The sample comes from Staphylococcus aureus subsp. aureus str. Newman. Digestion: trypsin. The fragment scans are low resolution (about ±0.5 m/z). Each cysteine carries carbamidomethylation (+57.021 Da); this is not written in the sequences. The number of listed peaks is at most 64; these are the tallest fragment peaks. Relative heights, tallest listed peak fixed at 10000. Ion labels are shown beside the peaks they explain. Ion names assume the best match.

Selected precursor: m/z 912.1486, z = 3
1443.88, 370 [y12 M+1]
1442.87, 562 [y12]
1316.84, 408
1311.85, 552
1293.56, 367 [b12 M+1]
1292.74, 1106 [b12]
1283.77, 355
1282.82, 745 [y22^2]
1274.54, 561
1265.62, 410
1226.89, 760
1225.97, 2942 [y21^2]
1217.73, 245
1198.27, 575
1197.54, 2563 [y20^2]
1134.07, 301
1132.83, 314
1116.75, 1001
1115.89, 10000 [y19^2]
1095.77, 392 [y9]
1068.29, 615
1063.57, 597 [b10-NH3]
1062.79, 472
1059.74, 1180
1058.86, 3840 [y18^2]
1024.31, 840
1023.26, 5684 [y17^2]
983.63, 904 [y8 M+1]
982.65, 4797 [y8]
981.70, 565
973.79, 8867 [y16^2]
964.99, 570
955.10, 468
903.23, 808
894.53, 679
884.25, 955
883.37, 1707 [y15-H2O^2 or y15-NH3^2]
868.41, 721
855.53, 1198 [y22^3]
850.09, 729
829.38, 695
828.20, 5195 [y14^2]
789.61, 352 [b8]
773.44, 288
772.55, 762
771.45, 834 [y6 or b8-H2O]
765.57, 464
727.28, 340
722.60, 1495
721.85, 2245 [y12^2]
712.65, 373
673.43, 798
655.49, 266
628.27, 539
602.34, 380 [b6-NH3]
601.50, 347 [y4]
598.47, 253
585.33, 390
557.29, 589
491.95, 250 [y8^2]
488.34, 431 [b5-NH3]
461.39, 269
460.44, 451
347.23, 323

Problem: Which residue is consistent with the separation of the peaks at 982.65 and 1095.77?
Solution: The spacing of 113.12 matches leucine or isoleucine (L/I), whose residue mass is 113.08.

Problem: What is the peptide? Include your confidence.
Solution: {"LGNGYNAVYQPDPNK[+8.0142]LPNAVFWLK[+8.0142]": "very strong, 99%"}

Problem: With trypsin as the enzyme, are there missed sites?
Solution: None were missed.

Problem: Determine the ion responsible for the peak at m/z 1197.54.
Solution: The signal at m/z 1197.54 is annotated y20^2: the last 20 residues (YNAVYQPDPNKLPNAVFWLK), charge 2+.

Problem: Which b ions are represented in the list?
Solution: b8 and b12.